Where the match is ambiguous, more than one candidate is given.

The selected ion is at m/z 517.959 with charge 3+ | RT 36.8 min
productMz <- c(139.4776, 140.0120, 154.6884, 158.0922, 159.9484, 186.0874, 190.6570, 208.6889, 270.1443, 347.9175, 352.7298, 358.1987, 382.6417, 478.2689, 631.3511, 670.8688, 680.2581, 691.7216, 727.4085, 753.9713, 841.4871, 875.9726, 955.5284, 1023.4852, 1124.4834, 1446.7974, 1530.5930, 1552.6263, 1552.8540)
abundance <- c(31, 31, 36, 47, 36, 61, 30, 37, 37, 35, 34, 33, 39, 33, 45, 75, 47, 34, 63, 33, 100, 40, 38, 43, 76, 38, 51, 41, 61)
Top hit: NAQGIINPIEAKQR
Estimated confidence: strong, 90%
Mods: none; Molecular formula: C66H114N22O21; Protein's organism: Homo sapiens; Neutral mass: 1550.855 Da; Order taken from the database: N1-A2, Q3-I6, P8-I9, E10-R14
Annotation: y5 (631.3511); y7 (841.4871); y8 (955.5284); y8++ (478.2689); b2 (186.0874); y6-NH3 (727.4085); a2 (158.0922)

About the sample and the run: Origin (species): Homo sapiens. Recorded for this sample: strain: HEK293T; material: cells; extract: in-gel tryptic digest of gel slices. The protease here was trypsin. Acquisition details: instrument Orbitrap Fusion, fragmentation HCD.